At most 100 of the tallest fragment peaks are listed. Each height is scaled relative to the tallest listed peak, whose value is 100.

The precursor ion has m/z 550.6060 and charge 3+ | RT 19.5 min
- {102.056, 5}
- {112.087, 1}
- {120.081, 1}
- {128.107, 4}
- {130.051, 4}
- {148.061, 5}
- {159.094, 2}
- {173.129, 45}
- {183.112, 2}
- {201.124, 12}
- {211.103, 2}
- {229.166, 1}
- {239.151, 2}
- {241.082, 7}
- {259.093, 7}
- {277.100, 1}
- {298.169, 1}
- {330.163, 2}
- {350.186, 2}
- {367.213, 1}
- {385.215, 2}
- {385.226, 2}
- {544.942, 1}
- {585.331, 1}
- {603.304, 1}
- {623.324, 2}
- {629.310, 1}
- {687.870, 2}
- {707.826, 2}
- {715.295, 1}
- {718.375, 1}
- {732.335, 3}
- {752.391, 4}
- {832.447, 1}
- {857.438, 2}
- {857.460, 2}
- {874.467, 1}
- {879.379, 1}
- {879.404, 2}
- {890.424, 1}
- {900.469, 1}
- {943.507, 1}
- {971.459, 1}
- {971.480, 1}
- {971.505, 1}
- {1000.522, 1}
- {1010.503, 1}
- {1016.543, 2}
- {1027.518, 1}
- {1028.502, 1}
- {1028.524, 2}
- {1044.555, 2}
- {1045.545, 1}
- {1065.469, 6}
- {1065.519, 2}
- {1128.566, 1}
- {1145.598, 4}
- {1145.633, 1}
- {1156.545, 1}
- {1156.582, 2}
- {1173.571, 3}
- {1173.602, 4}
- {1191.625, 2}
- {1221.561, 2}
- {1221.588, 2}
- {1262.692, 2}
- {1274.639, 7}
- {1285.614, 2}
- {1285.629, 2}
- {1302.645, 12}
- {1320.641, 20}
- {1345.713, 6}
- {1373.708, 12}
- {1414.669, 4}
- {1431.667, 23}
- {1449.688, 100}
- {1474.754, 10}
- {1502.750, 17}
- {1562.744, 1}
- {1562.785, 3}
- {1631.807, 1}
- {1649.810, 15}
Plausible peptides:
* SIEVRWFRNGQEE [secure, 99%]
Molecular formula: C72H108N22O23
Theoretical neutral mass: 1648.7958 Da
Precursor mass error: +0.2 ppm
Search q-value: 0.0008
Order taken from the database: R8-G10
Fragment annotation:
148.061: y1
277.100: y2
732.335: y6
879.404: y7
1065.469: y8
1221.588: y9
1320.641: y10
1449.688: y11
1562.785: y12
201.124: b2
330.163: b3
585.331: b5
623.324: b10²⁺
1373.708: b11
1502.750: b12
130.051: y1-H2O
259.093: y2-H2O
715.295: y6-NH3
1302.645: y10-H2O
1431.667: y11-H2O
183.112: b2-H2O
900.469: b7-H2O
173.129: a2
1345.713: a11
1474.754: a12
544.942: prec-NH3³⁺
1649.810: prec
367.213: int. EVR-H2O
385.215: int. EVR
102.056: imm E
112.087: imm R-NH3
120.081: imm F
159.094: imm W

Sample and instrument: The material is from Homo sapiens. HLA-DQ affinity purification with SPVL3 antibody from cell pellets, acid elution, offline C18 RP-HPLC fractionation at pH 2 (2-min fractions), with iRT peptides added; nanoLC C18 gradient, TripleTOF 5600, positive mode IDA with CID. Sample details: run type: fraction series; strain: IHW09100; material: HLA-homozygous B lymphoblastoid cells; medium: RPMI with 15% fetal bovine serum and sodium pyruvate; extract: HLA-DQ-bound peptides (SPVL3 antibody affinity eluate); fraction: RP-HPLC fraction 21. Peptides analyzed as is, no protease digest. Instrument | TripleTOF 5600.